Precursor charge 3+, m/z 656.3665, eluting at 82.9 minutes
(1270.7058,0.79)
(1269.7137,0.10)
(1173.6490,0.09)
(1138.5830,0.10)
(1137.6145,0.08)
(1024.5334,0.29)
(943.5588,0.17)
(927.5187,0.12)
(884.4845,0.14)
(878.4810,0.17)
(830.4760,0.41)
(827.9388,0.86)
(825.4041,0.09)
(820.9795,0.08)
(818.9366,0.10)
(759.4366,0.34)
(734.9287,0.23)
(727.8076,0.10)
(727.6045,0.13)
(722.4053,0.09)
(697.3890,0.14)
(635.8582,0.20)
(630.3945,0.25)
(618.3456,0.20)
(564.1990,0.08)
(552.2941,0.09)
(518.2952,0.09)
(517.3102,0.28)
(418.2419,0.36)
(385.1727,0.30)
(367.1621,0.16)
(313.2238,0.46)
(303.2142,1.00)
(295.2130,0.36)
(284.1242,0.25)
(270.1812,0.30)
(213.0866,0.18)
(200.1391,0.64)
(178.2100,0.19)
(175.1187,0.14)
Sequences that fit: {"AKLPDATPTELAELVN[Deamidated]KR": "very strong, 99%"}
Precursor mass error: +2.1 ppm
Intensity explained: 78%
Taxon: Macaca mulatta
Observed mass: 1966.078 Da
Order not fixed by the main ion series: A1-K2, P4-T7, T9-E10
Fragment assignments:
y(1) 175.1187
b(2) 200.1391
int(PD) 213.0866
int(PDA) 284.1242
b(3)-H2O 295.2130
y(2) 303.2142
b(3) 313.2238
int(PDAT) 385.1727
y(3) 418.2419
y(4) 517.3102
y(15)^3+ 552.2941
y(5) 630.3945
y(11)^2+ 635.8582
b(7) 697.3890
y(6) 759.4366
y(15)-H2O^2+ 818.9366
y(15)^2+ 827.9388
y(7) 830.4760
y(16)^2+ 884.4845
y(8) 943.5588
b(10) 1024.5334
b(11) 1137.6145
y(10) 1173.6490
y(11) 1270.7058

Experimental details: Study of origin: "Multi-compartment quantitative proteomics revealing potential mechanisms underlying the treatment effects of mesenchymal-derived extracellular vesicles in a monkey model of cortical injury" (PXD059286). In terms of species, the sample is from Macaca mulatta. The sample: material: depleted plasma; health: cortical injury of primary motor cortex; time: 14 days after injury (before second infusion). Protease for the digest: trypsin. Instrument used: Orbitrap Fusion Lumos. Fragmentation used: HCD.